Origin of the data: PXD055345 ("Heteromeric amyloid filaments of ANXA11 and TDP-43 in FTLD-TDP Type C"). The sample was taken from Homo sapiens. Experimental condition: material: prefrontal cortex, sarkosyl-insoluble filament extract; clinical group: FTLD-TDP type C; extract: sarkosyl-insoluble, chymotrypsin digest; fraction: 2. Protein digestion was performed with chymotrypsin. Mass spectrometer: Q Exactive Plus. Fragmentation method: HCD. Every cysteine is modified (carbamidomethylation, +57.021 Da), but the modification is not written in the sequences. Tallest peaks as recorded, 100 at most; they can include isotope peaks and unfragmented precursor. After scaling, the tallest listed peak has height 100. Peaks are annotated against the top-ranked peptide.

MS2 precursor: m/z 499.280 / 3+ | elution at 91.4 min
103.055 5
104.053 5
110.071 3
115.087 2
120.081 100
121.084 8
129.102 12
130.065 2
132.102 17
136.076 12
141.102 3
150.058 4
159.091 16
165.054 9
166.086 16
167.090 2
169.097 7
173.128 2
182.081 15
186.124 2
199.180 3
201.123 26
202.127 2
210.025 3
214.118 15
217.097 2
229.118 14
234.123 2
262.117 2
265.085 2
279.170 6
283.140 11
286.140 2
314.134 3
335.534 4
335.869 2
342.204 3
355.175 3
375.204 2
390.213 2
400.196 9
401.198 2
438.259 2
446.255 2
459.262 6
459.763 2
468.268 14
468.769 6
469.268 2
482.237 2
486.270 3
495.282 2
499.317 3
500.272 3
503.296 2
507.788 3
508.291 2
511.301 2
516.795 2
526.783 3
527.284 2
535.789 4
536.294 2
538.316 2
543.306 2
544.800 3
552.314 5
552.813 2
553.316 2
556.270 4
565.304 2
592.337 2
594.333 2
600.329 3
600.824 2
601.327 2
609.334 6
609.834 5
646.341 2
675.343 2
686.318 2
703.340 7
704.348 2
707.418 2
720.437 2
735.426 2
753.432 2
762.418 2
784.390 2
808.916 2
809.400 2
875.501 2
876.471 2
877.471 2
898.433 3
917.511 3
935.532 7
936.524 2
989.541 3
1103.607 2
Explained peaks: y_1 +L at 132.102; y_2 +F at 279.170; b_2 +DI at 229.118; b_3 +I at 342.204; b_6 +KLH at 720.437; b_9 +GGT at 935.532; b_9(2+) at 468.268; b_10(2+) +P at 516.795; b_11(2+) +A at 552.314; b_12(2+) +N at 609.334; y_3-H2O at 375.204; b_9-H2O at 917.511; b_9-H2O(2+) at 459.262; b_10-H2O(2+) at 507.788; b_11-H2O(2+) at 543.306; b_12-H2O(2+) at 600.329; a_2 at 201.123; internal PA-CO at 141.102; internal PA at 169.097; internal NF-CO at 234.123; internal NF at 262.117; internal PAN at 283.140; immonium H at 110.071; immonium F at 120.081; immonium F isotope at 121.084; a_2 isotope at 202.127; b_9-H2O(2+) isotope at 459.763; b_9(2+) isotope at 468.769; b_9(2+) 2nd isotope at 469.268; b_10-H2O(2+) isotope at 508.291; b_11(2+) isotope at 552.813; b_11(2+) 2nd isotope at 553.316; b_12(2+) isotope at 609.834
Likeliest peptide: DIIKLHGGTPANFL (secure)
Mods: none; Formula: C69H110N18O19; Explained intensity: 53%; Backbone bonds with an ion: 8 of 13; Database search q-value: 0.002; Organism: Homo sapiens; Residues whose order the peaks leave open: D1-I2, K4-H6, G7-T9